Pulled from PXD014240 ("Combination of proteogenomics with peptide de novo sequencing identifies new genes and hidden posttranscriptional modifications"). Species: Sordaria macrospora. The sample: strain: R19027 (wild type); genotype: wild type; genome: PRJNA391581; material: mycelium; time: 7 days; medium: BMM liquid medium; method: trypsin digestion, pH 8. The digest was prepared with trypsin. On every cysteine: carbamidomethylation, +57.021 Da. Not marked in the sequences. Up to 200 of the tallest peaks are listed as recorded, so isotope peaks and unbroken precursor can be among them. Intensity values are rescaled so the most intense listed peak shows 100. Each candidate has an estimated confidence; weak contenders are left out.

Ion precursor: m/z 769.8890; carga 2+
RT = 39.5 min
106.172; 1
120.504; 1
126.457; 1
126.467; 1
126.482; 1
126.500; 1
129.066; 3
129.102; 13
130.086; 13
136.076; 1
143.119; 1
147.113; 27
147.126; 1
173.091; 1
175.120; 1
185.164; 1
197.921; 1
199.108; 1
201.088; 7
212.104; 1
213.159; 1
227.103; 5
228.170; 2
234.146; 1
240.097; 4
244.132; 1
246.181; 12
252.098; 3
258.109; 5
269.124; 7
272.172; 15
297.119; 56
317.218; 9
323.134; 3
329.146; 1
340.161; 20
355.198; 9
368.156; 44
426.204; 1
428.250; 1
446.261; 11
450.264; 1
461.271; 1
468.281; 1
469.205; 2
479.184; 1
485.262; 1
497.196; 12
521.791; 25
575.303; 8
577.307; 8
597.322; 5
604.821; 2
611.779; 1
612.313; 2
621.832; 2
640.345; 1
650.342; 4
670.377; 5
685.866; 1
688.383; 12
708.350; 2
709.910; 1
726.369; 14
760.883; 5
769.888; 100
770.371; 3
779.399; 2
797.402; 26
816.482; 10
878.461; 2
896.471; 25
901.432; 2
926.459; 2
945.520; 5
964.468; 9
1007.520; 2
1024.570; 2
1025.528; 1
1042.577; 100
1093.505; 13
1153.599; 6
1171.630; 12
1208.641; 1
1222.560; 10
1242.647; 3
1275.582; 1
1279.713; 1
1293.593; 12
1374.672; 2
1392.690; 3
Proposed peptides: {"(pyro)-QGAGAEPEKLEEAVK": 0.99}
Formula: C66H107N17O25
Calculated mass: 1537.7624 Da
Mass error: +0.7 ppm
Intensity explained: 83%
Taxon: Sordaria macrospora
Neutral mass: 1537.763 Da
Stretches of unproven order: Q1-G2
Fragment assignments: 129.07 -> int. GA, 129.10 -> y1-18, 130.09 -> y1-17, 147.11 -> y1, 173.09 -> int. AE-28, 199.11 -> int. EP-28, 201.09 -> int. AE, 212.10 -> a3, 227.10 -> int. EP, 228.17 -> y2-18, 240.10 -> b3, 246.18 -> y2, 258.11 -> int. GAE, 269.12 -> a4, 297.12 -> b4, 317.22 -> y3, 329.15 -> int. AGAE, 340.16 -> a5, 355.20 -> int. PEK, 368.16 -> b5, 428.25 -> y4-18, 446.26 -> y4, 468.28 -> int. PEKL, 469.21 -> a6, 479.18 -> b6-18, 497.20 -> b6, 521.79 -> y9^2+, 575.30 -> y5, 577.31 -> y10-18^2+, 597.32 -> int. PEKLE, 611.78 -> b12^2+, 621.83 -> y11^2+, 650.34 -> y12^2+, 670.38 -> y6-18, 685.87 -> y13^2+, 688.38 -> y6, 726.37 -> int. PEKLEE, 760.88 -> precursor-18^2+, 769.89 -> precursor^2+, 816.48 -> y7, 945.52 -> y8, 964.47 -> b10, 1024.57 -> y9-18, 1042.58 -> y9, 1093.51 -> b11, 1153.60 -> y10-18, 1222.56 -> b12, 1242.65 -> y11, 1275.58 -> b13-18, 1293.59 -> b13